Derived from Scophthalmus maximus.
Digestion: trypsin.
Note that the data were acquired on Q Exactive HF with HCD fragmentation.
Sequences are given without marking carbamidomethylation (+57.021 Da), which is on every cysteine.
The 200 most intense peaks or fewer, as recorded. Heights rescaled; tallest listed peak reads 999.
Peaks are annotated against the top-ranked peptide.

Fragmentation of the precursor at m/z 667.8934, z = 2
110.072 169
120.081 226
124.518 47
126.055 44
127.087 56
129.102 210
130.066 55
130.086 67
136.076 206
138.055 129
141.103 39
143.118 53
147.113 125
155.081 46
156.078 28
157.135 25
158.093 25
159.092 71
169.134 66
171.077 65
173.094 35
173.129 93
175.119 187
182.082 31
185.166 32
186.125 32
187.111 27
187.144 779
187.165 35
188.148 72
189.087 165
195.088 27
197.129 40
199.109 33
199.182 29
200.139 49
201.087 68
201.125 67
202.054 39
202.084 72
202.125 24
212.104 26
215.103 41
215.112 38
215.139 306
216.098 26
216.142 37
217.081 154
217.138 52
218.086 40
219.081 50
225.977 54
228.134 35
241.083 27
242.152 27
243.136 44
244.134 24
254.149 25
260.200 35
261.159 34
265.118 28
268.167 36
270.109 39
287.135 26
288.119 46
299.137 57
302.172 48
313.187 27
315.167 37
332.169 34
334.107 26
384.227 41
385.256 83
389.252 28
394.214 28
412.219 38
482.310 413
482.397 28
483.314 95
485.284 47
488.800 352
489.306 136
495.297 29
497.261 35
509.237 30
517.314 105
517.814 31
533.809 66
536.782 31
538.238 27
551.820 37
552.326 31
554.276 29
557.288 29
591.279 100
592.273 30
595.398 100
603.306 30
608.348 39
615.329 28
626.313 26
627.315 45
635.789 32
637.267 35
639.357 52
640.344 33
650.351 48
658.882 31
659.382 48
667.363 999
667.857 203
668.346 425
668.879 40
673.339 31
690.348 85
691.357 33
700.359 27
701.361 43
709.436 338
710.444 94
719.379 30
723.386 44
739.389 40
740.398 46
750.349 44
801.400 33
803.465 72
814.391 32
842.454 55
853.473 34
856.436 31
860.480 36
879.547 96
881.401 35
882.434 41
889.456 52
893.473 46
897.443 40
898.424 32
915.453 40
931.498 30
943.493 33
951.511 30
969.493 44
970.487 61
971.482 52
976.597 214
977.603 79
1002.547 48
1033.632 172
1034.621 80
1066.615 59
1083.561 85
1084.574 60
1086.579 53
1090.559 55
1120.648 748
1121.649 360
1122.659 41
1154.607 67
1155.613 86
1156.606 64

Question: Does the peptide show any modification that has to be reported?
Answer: None to report.

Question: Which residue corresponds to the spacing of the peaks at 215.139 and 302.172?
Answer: Subtraction gives 87.033, which matches the residue mass of serine (S) (87.032).

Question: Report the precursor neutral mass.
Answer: That works out to 1333.772 Da: (m/z − 1.00728) × 2.

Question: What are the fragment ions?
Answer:
127.087	GP-28 internal
155.081	GP internal
158.093	y1-17
173.129	IS-28 internal
175.119	y1
187.144	a2
188.148	a2 iso1
197.129	b2-18
200.139	IN-28 internal
201.125	IS internal
202.125	IS internal iso1
212.104	GPG internal
215.139	b2
216.142	b2 iso1
228.134	IN internal
268.167	PGI internal
299.137	SGPG internal
302.172	b3
385.256	y3
482.310	y4
483.314	y4 iso1
488.800	y9(2+)
489.306	y9(2+) iso1
495.297	PGINL internal
517.314	y10(2+)
517.814	y10(2+) iso1
551.820	y11-18(2+)
552.326	y11-18(2+) iso1
595.398	y5
608.348	b7-18
658.882	parent-18(2+)
659.382	parent-17(2+)
709.436	y6
710.444	y6 iso1
740.398	b8
853.473	b9
879.547	y8
976.597	y9
977.603	y9 iso1
1033.632	y10
1120.648	y11
1121.649	y11 iso1
1122.659	y11 iso2

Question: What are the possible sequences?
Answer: TISGPGINLPPIR - very high

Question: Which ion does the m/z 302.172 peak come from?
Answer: m/z 302.172: b3, the first 3 residues (TIS), charge 1+.

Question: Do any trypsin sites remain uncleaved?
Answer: None were missed.

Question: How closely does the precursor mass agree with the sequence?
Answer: Calc. m/z 667.8932, error +0.3 ppm.

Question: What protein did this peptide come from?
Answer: Putative desmocollin-1-like (F2P81_000549, A0A2U9BJS2), residues 157 to 169 (shared; other genes: 1).